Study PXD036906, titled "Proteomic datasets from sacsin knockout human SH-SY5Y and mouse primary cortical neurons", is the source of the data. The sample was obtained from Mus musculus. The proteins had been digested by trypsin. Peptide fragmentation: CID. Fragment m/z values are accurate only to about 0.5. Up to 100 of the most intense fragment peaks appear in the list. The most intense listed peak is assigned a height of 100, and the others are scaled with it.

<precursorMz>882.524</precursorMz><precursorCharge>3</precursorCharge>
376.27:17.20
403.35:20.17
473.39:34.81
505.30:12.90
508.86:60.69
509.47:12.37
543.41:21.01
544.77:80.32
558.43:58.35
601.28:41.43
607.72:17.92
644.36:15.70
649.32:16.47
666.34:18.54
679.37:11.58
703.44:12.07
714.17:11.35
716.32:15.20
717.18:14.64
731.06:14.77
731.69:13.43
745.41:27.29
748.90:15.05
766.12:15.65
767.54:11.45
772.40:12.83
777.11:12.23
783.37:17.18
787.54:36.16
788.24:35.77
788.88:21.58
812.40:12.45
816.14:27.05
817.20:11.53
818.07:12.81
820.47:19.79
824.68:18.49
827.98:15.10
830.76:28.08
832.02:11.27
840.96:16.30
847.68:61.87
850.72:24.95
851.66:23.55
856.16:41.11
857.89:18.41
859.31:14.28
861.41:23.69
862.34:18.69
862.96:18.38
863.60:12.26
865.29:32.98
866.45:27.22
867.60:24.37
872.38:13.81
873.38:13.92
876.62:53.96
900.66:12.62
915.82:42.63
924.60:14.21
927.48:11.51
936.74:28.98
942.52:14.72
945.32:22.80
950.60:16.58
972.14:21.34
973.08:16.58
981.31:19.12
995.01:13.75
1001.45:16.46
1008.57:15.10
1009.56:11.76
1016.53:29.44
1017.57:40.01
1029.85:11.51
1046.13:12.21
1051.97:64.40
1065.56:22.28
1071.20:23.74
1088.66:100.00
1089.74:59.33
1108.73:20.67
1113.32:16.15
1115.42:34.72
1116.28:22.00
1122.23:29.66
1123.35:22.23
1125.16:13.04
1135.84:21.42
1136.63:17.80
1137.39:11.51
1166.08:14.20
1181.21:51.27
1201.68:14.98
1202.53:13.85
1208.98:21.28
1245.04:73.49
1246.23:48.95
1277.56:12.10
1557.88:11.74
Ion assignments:
ion	m/z
y1	376.27
b7++	473.39
y2	505.30
b3	543.41
y5++	544.77
b9++	558.43
y6++	601.28
b10++	607.72
b4	644.36
b5	745.41
y9++	766.12
b14++	827.98
precursor-H2O+++	876.62
y12++	915.82
b7-H2O	927.48
y14++	1001.45
b8	1016.53
y15++	1051.97
b16++	1071.20
y5	1088.66
y5 13C	1089.74
y16++	1108.73
b9	1115.42
b9 13C	1116.28
b17++	1135.84
y6	1201.68
y6 13C	1202.53
b13	1557.88
What it could be:
  (tmt)-SLLTTAEAVVTEIPK(tmt)EEK(tmt) [99%]
PTMs: a TMT 6/10/11-plex tag on the N-terminus, a TMT 6/10/11-plex tag on K15 and a TMT 6/10/11-plex tag on K18; Monoisotopic mass: 2644.5507 Da; Explained intensity: 37%; Bond coverage: 14 of 17; Protein: 60 kDa heat shock protein, mitochondrial (Hspd1, P63038); Protein positions: 537-554; Taxon: Mus musculus; Neutral mass: 2644.550 Da; Termini: one end was not made by the enzyme; Order not fixed by the main ion series: S1-L2, T11-E12, K15-E16